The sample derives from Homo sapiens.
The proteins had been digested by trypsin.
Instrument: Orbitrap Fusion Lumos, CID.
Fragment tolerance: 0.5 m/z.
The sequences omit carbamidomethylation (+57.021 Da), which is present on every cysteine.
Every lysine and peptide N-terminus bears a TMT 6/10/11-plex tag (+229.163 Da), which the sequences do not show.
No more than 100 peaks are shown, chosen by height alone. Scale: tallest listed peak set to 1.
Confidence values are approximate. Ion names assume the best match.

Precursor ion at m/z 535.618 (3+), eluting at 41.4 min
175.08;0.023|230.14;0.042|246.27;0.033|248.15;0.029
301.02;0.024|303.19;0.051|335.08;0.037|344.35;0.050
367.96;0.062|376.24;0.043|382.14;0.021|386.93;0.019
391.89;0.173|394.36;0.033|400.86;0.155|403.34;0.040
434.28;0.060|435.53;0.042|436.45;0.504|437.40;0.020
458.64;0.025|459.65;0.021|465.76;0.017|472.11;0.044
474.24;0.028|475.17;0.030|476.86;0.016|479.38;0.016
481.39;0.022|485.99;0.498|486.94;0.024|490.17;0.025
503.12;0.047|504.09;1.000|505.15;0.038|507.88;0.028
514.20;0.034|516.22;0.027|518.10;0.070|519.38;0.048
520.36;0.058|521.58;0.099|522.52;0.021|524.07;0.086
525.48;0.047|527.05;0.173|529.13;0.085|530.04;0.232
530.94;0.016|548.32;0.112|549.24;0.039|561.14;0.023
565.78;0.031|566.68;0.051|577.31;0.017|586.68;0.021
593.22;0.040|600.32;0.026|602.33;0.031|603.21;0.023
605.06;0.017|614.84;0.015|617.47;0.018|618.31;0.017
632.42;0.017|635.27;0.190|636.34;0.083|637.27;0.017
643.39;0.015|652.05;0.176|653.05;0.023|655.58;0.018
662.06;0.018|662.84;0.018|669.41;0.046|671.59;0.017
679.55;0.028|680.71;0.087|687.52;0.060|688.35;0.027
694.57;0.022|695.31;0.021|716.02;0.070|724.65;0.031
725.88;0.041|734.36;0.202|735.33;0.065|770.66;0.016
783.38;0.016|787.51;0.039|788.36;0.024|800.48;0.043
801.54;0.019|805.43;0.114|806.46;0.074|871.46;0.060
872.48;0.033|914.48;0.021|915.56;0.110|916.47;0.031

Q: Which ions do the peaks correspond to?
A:
y1: 175.08
y3: 303.19
y4: 434.28
y5: 548.32
y6: 635.27
y7: 734.36
y8: 805.43
b3: 600.32
b5: 800.48
b5^2: 400.86
b6: 871.46
b6^2: 436.45
b7^2: 485.99
b8^2: 529.13
b10^2: 652.05
b11^2: 680.71
b4-H2O: 669.41
y5 13C: 549.24
y6 13C: 636.34
y7 13C: 735.33
b5 13C: 801.54
y8 13C: 806.46
b6 13C: 872.48

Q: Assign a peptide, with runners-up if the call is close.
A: NQQSLAVSNMGAR, firm